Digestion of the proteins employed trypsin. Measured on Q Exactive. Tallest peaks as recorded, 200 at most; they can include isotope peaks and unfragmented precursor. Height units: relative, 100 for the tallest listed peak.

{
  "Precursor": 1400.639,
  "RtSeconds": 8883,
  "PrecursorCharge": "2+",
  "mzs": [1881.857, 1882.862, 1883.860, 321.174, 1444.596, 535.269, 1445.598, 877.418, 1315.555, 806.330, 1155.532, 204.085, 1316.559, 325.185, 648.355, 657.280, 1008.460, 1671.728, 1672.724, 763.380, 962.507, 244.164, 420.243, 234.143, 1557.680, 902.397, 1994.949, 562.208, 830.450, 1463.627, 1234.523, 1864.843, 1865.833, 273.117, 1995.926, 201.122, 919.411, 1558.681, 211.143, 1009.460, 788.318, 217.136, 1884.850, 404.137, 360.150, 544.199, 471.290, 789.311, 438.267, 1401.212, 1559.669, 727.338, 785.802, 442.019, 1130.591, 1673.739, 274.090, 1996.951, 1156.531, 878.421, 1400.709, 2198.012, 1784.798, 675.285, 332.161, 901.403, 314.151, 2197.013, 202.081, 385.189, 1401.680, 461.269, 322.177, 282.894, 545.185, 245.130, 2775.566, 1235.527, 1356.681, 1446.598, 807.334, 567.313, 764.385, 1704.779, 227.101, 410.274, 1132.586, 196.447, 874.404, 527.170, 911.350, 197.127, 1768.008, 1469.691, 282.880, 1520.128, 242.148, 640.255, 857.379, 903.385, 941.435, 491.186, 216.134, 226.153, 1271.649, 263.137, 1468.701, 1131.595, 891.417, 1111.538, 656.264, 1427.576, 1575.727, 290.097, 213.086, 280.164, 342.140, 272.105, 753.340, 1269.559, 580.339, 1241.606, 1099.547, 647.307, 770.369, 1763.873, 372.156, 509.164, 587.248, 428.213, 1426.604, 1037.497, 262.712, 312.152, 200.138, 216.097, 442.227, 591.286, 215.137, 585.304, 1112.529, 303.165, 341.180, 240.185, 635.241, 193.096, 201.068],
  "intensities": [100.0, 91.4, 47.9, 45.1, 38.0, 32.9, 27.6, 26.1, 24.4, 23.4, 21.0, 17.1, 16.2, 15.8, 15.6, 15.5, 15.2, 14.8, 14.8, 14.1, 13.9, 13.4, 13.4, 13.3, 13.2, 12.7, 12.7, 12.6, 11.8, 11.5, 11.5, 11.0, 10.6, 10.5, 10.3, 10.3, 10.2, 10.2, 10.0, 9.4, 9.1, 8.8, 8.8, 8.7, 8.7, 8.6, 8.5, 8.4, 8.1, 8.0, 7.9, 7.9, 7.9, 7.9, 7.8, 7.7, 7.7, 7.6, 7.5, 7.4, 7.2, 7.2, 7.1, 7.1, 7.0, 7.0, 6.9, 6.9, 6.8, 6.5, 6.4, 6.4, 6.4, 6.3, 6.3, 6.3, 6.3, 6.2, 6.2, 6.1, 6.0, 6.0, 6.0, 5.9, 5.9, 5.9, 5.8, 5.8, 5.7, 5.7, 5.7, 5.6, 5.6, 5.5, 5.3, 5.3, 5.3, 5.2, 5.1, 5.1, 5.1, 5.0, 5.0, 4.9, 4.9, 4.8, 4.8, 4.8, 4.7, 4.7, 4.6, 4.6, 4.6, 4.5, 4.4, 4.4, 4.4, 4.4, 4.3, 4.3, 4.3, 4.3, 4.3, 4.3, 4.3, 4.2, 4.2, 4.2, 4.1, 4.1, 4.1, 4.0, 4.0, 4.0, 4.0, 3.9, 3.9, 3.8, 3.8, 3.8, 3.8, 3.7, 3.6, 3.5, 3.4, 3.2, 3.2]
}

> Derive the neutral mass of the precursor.
It is 2799.263 Da, since (m/z − 1.00728) × 2 gives that value.

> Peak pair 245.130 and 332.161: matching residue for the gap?
A residue mass of 87.032, that of serine (S), matches the observed gap of 87.031.

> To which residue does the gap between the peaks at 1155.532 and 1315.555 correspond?
A difference of 160.023 is observed; it matches cysteine (C) with carbamidomethylation, residue mass 160.031.

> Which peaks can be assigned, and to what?
y2 (234.143), y3 (321.174), y4 (420.243), y5 (535.269), y6 (648.355), y7 (763.380), y8 (877.418), y9 (1008.460), y10 (1155.532), y11 (1315.555), y12 (1444.596), y13 (1557.680), y14 (1671.728), y15 (1784.798), y16 (1881.857), y16++ (941.435), y17 (1994.949), y19 (2197.013), b2 (245.130), b3 (332.161), b8 (806.330), b9 (919.411), b13 (1356.681), y2-H2O (216.134), y3-H2O (303.165), y12-H2O (1426.604), y12-NH3 (1427.576), y16-NH3 (1864.843), y23-H2O++ (1269.559), b3-H2O (314.151), b4-H2O (385.189), b6-NH3 (587.248), b8-H2O (788.318), b8-NH3 (789.311), b9-H2O (901.403), b9-NH3 (902.397), b11-H2O (1111.538), b14-NH3 (1468.701), a2 (217.136), a9 (891.417), int NS (202.081), int LP (211.143), int SAN (273.117), int SSD (290.097), int PLN (325.185), int SANS (360.150), int NSSD (404.137), int LPLN (438.267), int PLNIE (567.313), int PLNIEC(+57.02) (727.338), y3 isotope (322.177), y7 isotope (764.385), b8 isotope (807.334), y8 isotope (878.421), y9 isotope (1009.460), y10 isotope (1156.531), y11 isotope (1316.559), y12 isotope (1445.598), y12 2nd isotope (1446.598), y13 isotope (1558.681), y14 isotope (1672.724), y14 2nd isotope (1673.739), y16-NH3 isotope (1865.833), y16 isotope (1882.862), y16 2nd isotope (1883.860), y16 3rd isotope (1884.850), y19 isotope (2198.012)

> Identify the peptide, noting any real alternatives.
#1 LMSANSSDLPLNIEC(+57.02)FMNDIDVSSK (0.99)

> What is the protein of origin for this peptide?
Heat shock protein 4a (HSPA4, A0A671TS18), residues 276 to 300.

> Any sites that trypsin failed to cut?
No, none.

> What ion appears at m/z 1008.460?
The m/z 1008.460 peak is y9, meaning the last 9 residues (MNDIDVSSK), charge 1+.